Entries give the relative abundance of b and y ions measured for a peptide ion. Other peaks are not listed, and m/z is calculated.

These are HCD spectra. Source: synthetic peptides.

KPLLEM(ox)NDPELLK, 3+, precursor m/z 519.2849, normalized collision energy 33
147.113	220	y1
226.155	140	b2
260.197	150	y2
291.186	30	b5++
300.192	200	y5++
339.239	210	b3
357.705	10	y6++
364.704	50	b6++
373.281	140	y3
421.726	30	b7++
452.323	260	b4
479.239	60	b8++
502.324	80	y4
581.366	310	b5
592.287	10	b10++
599.376	999	y5
714.403	90	y6
728.401	100	b6
828.446	100	y7
842.444	50	b7
957.471	40	b8
1183.566	10	b10

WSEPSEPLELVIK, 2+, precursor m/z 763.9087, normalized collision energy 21
147.113	100	y1
260.197	190	y2
274.119	170	b2
359.265	100	y3
403.161	370	b3
406.268	10	y7++
472.349	70	y4
500.214	20	b4
562.832	390	y10++
587.246	20	b5
601.392	40	y5
627.353	260	y11++
670.869	10	y12++
716.289	120	b6
811.529	380	y7
940.571	30	y8
1027.603	50	y9
1055.468	20	b9
1124.656	999	y10
1168.552	40	b10
1253.699	130	y11
1267.620	70	b11
1340.731	90	y12
1380.705	30	b12

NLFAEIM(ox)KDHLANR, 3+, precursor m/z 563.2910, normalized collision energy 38
175.119	240	y1
228.134	400	b2
289.162	150	y2
305.675	70	y5++
360.199	380	y3
363.188	30	y6++
375.203	190	b3
427.236	130	y7++
473.283	340	y4
500.753	230	y8++
557.295	220	y9++
575.282	20	b5
610.342	999	y5
621.817	120	y10++
657.335	300	y11++
725.369	549	y6
730.869	170	y12++
853.464	400	y7
1000.499	120	y8
1113.583	30	y9
1242.626	10	y10

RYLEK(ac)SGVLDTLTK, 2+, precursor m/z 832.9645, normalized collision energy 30
147.113	370	y1
248.160	919	y2
361.245	270	y3
433.256	70	b3
438.732	20	b7++
462.292	579	y4
488.267	190	b8++
544.809	130	b9++
562.298	190	b4
577.319	190	y5
602.322	130	b10++
652.846	420	b11++
690.403	150	y6
709.388	20	b12++
732.404	160	b5
759.912	180	b13++
819.436	120	b6
846.493	30	y8
876.457	230	b7
933.525	60	y9
975.526	639	b8
1088.610	350	b9
1103.631	100	y10
1203.637	999	b10
1304.684	430	b11
1417.769	509	b12
1518.816	220	b13

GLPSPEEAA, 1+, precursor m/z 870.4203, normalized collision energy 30
268.166	50	b3
290.135	90	y3
355.198	40	b4
516.230	999	y5
603.262	60	y6
700.315	639	y7
710.336	50	b7
781.373	50	b8

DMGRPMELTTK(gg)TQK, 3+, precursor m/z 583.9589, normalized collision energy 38
147.113	240	y1
247.075	70	b2
275.171	120	y2
360.206	50	y5++
376.219	370	y3
409.170	60	b7++
460.197	250	b4
618.357	260	y4
688.291	180	b6
719.405	400	y5
723.890	60	y11++
752.401	290	y12++
817.333	999	b7
820.452	370	y6
930.417	180	b8
933.536	100	y7
1031.465	40	b9
1132.513	40	b10

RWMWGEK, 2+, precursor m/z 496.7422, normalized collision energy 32
147.113	679	y1
276.155	120	y2
330.657	10	b4++
333.177	270	y3
343.188	70	b2
474.228	320	b3
519.256	140	y4
650.297	60	y5
660.307	320	b4
717.329	759	b5
836.376	70	y6
846.372	999	b6

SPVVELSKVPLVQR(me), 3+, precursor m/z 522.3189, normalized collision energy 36
185.092	140	b2
189.135	80	y1
284.160	140	b3
313.703	220	y5++
317.193	30	y2
383.229	60	b4
416.262	180	y3
512.271	70	b5
527.343	20	y9++
529.346	190	y4
591.864	30	y10++
625.356	60	b6
626.398	999	y5
641.398	50	y11++
690.932	20	y12++
712.388	30	b7
725.467	140	y6
840.483	10	b8
853.562	40	y7
939.551	10	b9
940.594	100	y8
1053.678	40	y9

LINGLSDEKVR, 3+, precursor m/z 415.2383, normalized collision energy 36
175.119	539	y1
227.175	50	b2
266.166	230	y4++
274.187	160	y2
367.196	100	y6++
402.282	210	y3
452.248	90	y8++
531.325	380	y4
565.812	30	y10++
646.352	200	y5
733.384	999	y6
846.468	140	y7
903.489	180	y8
1017.532	30	y9

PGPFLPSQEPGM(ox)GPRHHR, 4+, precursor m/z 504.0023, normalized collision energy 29
155.081	40	b2
175.119	70	y1
252.134	10	b3
354.179	170	y9+++
380.210	20	y6++
399.203	190	b4
449.237	10	y3
482.238	70	y8++
501.241	160	y13+++
512.287	539	b5
530.765	999	y9++
595.286	240	y10++
609.340	20	b6
659.315	140	y11++
696.372	30	b7
702.831	150	y12++
751.357	50	y13++
824.430	30	b8
953.473	20	b9